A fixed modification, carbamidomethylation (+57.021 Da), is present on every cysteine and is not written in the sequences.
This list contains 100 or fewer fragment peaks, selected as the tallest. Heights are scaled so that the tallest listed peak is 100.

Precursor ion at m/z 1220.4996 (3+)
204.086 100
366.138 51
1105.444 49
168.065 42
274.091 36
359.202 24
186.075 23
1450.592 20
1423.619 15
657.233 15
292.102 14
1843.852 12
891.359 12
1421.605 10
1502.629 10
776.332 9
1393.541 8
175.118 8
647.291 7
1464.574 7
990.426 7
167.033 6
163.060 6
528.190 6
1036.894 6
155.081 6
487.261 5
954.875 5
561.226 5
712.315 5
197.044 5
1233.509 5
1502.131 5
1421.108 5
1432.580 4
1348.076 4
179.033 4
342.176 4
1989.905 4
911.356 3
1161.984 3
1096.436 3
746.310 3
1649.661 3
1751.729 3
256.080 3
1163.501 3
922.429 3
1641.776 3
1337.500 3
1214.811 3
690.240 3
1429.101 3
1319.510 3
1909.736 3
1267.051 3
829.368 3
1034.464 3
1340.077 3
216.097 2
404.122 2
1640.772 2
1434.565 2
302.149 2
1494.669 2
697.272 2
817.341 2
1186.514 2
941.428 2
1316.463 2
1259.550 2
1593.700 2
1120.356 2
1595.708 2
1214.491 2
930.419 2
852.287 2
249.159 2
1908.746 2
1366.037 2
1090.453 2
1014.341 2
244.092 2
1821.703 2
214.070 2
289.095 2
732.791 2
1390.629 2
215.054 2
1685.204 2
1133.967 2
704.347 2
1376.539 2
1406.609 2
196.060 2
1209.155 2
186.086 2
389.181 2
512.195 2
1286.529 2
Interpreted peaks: 175.118 y(1) +R, 359.202 y(3) +PS, 487.261 y(4) +Q, 647.291 y(5) +C, 776.332 y(6) +E, 891.359 y(7) +D, 990.426 y(8) +V, 1105.444 y(9) +D, 1233.509 y(10) +Q, 1393.541 y(11) +C, 697.272 y(11)²⁺, 1464.574 y(12) +A, 732.791 y(12)²⁺, 1649.661 y(14) +GQ, 1821.703 y(16) +GD, 911.356 y(16)²⁺, 1908.746 y(17) +S, 954.875 y(17)²⁺, 1161.984 y(21)²⁺, 829.368 b(8), 930.419 b(9) +T, 1090.453 b(10) +C, 1337.500 b(12) +SC, 1450.592 b(13) +L, 1751.729 b(16) +PGF, 342.176 y(3)-NH3, 1096.436 y(20)-H2O²⁺, 1432.580 b(13)-H2O, 249.159 a(2), 1214.491 prec-H2O³⁺, 1214.811 prec-NH3³⁺, 216.097 internal-TGG, 302.149 internal-PGF, 389.181 internal-PGFS, 404.122 internal-CQD, 561.226 internal-PGFSGD, 1909.736 y(17) M+1
Candidate: IYTGGSSYTCSCLPGFSGDGQACQDVDECQPSR 99%
Monoisotopic mass: 3658.4705 Da
Explained intensity: 33%
Bonds covered: 19 of 32
Precursor neutral mass: 3658.477 Da
Specificity: one end was not made by the enzyme
Stretches of unproven order: I1-Y8, S11-C12, P14-F16, G18-D19, G20-Q21, P31-S32

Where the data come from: Enzymatic digestion was performed using trypsin. Fragmentation | HCD.